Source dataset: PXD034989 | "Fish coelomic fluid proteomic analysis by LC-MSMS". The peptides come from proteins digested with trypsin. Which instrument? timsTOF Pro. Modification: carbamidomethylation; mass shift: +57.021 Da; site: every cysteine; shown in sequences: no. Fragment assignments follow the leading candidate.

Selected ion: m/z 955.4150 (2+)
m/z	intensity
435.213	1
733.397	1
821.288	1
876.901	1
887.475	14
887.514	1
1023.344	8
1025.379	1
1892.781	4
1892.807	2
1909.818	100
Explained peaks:
m/z 733.397: y(6)
m/z 887.475: y(8)
m/z 821.288: b(7)
m/z 1023.344: b(9)
m/z 1909.818: prec
Rank 1: CKDGAECSDPGLSVCVR [0.60]